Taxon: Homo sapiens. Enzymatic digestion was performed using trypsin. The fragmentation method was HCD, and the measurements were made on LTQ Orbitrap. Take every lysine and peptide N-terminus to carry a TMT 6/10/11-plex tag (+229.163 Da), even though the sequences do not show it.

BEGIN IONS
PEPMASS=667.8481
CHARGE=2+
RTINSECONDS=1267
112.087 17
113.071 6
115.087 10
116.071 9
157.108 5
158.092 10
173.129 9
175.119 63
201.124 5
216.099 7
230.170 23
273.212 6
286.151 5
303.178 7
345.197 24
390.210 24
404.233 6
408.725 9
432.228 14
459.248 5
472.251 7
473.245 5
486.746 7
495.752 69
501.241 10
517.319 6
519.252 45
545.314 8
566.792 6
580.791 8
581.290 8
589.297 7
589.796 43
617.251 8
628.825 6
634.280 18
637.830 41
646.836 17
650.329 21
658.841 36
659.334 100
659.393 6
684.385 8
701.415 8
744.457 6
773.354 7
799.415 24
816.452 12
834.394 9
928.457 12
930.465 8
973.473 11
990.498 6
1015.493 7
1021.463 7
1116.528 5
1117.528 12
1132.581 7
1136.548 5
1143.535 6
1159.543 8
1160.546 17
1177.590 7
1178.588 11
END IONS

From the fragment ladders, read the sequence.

With m/z 667.8481 and charge 2+, the precursor has a neutral mass of 1333.682 Da.

y series, read from the C-terminus, beginning at water plus a proton (19.018):
y1 175.119: +156.101 = R
y2 303.178: +128.059 = Q
y3 390.210: +87.032 = S
y4 519.252: +129.042 = E
y5 634.280: +115.028 = D
y? 990.498: +356.218 = unidentified residues
Remaining mass between the last y ion and MH+: 344.19 = D with the terminal +229.16

Take a proton (1.007) as the start and read the b series from the N-terminus:
b1 345.197: +344.190 = D with the terminal +229.16
b2 432.228: +87.031 = S
b3 545.314: +113.086 = L/I
b4 701.415: +156.101 = R

The spectrum is assigned to DSLRDESQR, calculated mass 1333.679 Da. The steps do not tell L from I, so the letters chosen there are not shown by the ladders.

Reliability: secure, 99%
Labelled peaks: 659.334 parent-NH3(2+), 495.752 y_8(2+), 175.119 y_1, 519.252 y_4, 658.841 parent-H2O(2+), 390.210 y_3, 345.197 b_1, 799.415 b_5-NH3, 230.170 whole tag, 634.280 y_5, 112.087 imm. R-NH3, 432.228 b_2, 928.457 b_6-NH3, 973.473 y_8-NH3, 158.092 y_1-NH3, 501.241 y_4-H2O, 173.129 SL-CO internal, 408.725 b_5(2+), 545.314 b_3, 617.251 y_5-NH3, 701.415 b_4, 684.385 b_4-NH3, 581.290 b_8(2+) iso1, 580.791 b_8(2+), 773.354 y_6-NH3, 486.746 y_8-H2O(2+), 303.178 y_2, 216.099 SQ internal, 1015.493 b_7-NH3, 472.251 SLRD internal, 990.498 y_8, 517.319 a_3, 404.233 a_2, 286.151 y_2-NH3, 157.108 y_1-H2O, 201.124 SL internal, 473.245 b_6(2+)